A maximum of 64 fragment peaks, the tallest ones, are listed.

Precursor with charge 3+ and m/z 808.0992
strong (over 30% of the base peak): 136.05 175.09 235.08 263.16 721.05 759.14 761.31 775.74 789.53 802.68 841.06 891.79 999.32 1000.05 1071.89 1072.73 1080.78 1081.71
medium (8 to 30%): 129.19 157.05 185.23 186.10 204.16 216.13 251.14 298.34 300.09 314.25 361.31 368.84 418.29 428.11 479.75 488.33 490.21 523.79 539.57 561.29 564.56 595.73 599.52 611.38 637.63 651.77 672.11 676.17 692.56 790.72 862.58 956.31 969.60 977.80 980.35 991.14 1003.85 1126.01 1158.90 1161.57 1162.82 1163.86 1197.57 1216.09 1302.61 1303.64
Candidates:
- VYYSQTTQTESRPLVAPGIRR | 0.99
Modifications: none | Elemental formula: C106H172N32O33 | Cleavages seen: 9 of 20 | Neutral mass: 2421.276 Da
Assignments:
136.05 → Y immonium
157.05 → y1-H2O
175.09 → y1
235.08 → a2
251.14 → y4²⁺
263.16 → b2
314.25 → y2-NH3
561.29 → y15³⁺
611.38 → y11²⁺
637.63 → y17³⁺
676.17 → y12²⁺
721.05 → y19³⁺
841.06 → y15²⁺
891.79 → y16²⁺
999.32 → y18²⁺
1080.78 → y19²⁺

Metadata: The biological source of the sample is Mus musculus. Sample details: strain: Swiss; material: brain synaptic membrane fraction; time: postnatal day 15. Digestion protease: trypsin. The instrument in this experiment was Orbitrap Fusion; ions were fragmented by HCD. MS2 resolution: low (0.5 m/z tolerance).